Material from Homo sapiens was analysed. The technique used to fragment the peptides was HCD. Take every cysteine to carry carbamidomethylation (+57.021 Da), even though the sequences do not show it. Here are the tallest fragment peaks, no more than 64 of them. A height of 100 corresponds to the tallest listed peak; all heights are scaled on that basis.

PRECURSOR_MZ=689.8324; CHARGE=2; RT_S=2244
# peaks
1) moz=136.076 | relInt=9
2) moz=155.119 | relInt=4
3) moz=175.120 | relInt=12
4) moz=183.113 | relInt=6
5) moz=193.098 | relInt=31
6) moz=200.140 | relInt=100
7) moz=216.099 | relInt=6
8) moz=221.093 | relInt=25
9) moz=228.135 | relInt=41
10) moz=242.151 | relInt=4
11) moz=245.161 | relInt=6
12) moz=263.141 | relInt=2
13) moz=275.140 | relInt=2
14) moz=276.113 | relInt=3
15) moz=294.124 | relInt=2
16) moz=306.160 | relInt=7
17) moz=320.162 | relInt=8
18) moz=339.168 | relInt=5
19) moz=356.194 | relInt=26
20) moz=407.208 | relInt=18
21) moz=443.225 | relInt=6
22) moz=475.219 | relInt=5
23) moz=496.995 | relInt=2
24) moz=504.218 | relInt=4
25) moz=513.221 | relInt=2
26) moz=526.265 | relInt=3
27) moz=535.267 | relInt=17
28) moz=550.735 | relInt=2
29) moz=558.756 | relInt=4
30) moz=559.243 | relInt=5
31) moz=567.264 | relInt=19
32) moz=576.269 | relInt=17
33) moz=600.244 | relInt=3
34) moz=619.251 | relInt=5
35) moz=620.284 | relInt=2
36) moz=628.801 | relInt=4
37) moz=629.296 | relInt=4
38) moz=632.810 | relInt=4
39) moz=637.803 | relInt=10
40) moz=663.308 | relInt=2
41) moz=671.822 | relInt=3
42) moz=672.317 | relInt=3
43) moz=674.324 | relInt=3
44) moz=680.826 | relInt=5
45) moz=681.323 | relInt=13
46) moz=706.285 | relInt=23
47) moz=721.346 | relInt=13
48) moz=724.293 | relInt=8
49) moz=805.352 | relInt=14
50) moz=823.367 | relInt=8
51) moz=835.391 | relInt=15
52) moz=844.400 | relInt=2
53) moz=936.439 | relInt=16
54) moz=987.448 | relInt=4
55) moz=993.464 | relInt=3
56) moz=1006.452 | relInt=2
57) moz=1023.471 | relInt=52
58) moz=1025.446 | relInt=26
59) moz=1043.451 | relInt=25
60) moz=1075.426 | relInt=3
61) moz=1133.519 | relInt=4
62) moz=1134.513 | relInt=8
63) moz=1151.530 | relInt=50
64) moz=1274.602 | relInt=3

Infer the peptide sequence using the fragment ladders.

With m/z 689.8324 and charge 2+, the precursor has a neutral mass of 1377.650 Da.

The y-ion series, read from the C-terminus, with a start of 19.018 (water plus a proton):
y1 175.120: +156.102 = R
y2 306.160: +131.040 = M
y3 407.208: +101.048 = T
y4 535.267: +128.059 = Q
y5 721.346: +186.079 = W
y6 835.391: +114.045 = N
y7 936.439: +101.048 = T
y8 1023.471: +87.032 = S
y9 1151.530: +128.059 = Q
Gap between the last y ion and the whole peptide (MH+): 227.13 = a mass that would fit A + R, or L/I + N, or Q + V

b ions, from the N-terminus, starting at a proton (1.007):
b2 228.135: +227.128 = a mass that would fit A + R, or L/I + N, or Q + V
b3 356.194: +128.059 = Q
b4 443.225: +87.031 = S
b 844.400: +401.175 = unidentified residues

Reading, N- to C-terminus: (227.128 Da)QSTNWQTMR (unresolved stretches are given as masses).

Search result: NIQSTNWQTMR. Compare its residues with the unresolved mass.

Gap 227.128 -> NI (227.127)
The whole peptide comes to 1377.646 Da, against 1377.650 measured.

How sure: secure
Peak annotations:
| m/z | ion |
|---|---|
| 175.120 | y1 |
| 306.160 | y2 |
| 407.208 | y3 |
| 535.267 | y4 |
| 721.346 | y5 |
| 835.391 | y6 |
| 936.439 | y7 |
| 1023.471 | y8 |
| 1151.530 | y9 |
| 576.269 | y9^2 |
| 632.810 | y10^2 |
| 228.135 | b2 |
| 356.194 | b3 |
| 443.225 | b4 |
| 844.400 | b7 |
| 1006.452 | y8-NH3 |
| 1133.519 | y9-H2O |
| 1134.513 | y9-NH3 |
| 567.264 | y9-H2O^2 |
| 339.168 | b3-NH3 |
| 526.265 | b5-H2O |
| 200.140 | a2 |
| 680.826 | p-H2O^2 |
| 681.323 | p-NH3^2 |
| 216.099 | int(QS) |
| 242.151 | int(IQ) |